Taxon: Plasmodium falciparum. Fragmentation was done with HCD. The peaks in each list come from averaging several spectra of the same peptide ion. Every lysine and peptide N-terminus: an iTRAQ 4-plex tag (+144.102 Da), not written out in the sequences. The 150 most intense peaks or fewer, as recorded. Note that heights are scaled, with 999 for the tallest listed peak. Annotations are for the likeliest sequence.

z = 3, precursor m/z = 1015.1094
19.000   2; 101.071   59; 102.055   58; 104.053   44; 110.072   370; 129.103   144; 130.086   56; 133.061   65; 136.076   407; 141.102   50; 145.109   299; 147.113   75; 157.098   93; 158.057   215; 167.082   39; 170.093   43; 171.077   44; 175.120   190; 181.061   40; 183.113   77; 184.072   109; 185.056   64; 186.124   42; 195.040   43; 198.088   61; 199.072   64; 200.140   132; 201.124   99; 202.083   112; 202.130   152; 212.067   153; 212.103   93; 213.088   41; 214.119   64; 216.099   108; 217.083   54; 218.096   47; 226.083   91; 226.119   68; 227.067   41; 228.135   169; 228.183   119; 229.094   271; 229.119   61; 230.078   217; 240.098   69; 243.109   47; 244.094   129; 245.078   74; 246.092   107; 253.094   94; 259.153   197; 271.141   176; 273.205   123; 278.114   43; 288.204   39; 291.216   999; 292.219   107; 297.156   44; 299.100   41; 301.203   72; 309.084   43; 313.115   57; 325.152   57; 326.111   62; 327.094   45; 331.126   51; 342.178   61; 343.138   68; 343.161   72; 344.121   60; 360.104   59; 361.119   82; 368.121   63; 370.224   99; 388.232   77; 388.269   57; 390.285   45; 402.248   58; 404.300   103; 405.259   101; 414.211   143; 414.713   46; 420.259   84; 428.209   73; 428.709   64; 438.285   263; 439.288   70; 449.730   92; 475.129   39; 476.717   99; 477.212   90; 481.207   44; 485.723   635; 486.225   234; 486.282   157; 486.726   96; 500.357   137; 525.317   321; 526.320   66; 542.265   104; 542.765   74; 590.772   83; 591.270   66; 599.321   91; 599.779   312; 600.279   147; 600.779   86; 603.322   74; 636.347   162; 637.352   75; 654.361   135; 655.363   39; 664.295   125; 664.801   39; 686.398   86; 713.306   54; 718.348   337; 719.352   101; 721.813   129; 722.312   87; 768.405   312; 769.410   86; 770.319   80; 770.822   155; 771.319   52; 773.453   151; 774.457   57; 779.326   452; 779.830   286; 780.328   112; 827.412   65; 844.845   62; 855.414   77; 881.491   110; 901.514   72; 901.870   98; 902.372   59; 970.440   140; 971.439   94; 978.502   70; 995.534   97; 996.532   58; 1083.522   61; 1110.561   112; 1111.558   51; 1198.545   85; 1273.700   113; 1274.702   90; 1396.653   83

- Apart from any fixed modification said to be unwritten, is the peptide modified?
  No modification to report.

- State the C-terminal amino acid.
  Lysine (K)

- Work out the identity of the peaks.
  y1 291.216
b8++ 485.723
b13++ 779.326
imm. H 110.072
b6 718.348
y3 525.317
b10++ 599.779
y5 768.405
tag ion 145.109
b13++ M+1 779.830
y2 438.285
b8++ M+1 486.225
internal ND 230.078
internal NI 228.135
y4-H2O 636.347
b13-NH3++ 770.822
b1 202.130
b10++ M+1 600.279
b8 970.440
y4 654.361
internal NI-CO 200.140
b12++ 721.813
internal NE 244.094
b11++ 664.295
a2 273.205
b13++ M+2 780.328
y8 1110.561
internal ND-CO 202.083
y6 881.491
internal TN 216.099
internal MN 246.092
y1 M+1 292.219
b9++ 542.265
b6 M+1 719.352
b3-H2O 370.224
b8-H2O++ 476.717
internal DL-CO 201.124
b15++ 901.870
y7 995.534
b8++ M+2 486.726
internal DH 253.094
b8 M+1 971.439
internal NE-H2O 226.083
b8-NH3++ 477.212
b12++ M+1 722.312
b10++ M+2 600.779
y5 M+1 769.410
b10 1198.545
b10-H2O++ 590.772
internal DMN 361.119
b13-H2O++ 770.319
b3 388.232
b7 855.414
y4-H2O M+1 637.352
b9++ M+1 542.765
internal DE 245.078
b5 603.322
b7++ 428.209
b2 301.203
internal DNI 343.161
y2 M+1 439.288
y7-NH3 978.502
b10-H2O++ M+1 591.270
y3 M+1 526.320
a7 827.412
internal ES-H2O 199.072
b7++ M+1 428.709
internal DHD 368.121
b14++ 844.845
b9 1083.522
internal DL 229.119
internal NIN 342.178
internal TN-H2O 198.088
b15++ M+1 902.372
internal DED 360.104
imm. E 102.055
y7 M+1 996.532
internal TND-H2O 313.115
b12-NH3++ 713.306
internal ES 217.083
b13-NH3++ M+1 771.319
internal TND 331.126
y8 M+1 1111.558
internal MN-CO 218.096
internal DHDL 481.207
imm. M 104.053
internal DE-H2O 227.067
y4 M+1 655.363
internal DEDD 475.129
b11++ M+1 664.801

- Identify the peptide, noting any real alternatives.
  GVSTNDHDLDEDDMNMDNINESFK
Chance of being right: 0.99
Lower-ranked matches: nothing close

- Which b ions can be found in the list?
  b1, b2, b3, b5, b6, b7, b8, b9, b10, b11, b12, b13, b14 and b15.

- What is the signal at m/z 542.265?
  The ion b9++ gives the peak at m/z 542.265; it corresponds to the first 9 residues (GVSTNDHDL), charge 2+.

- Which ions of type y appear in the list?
  y1, y2, y3, y4, y5, y6, y7 and y8.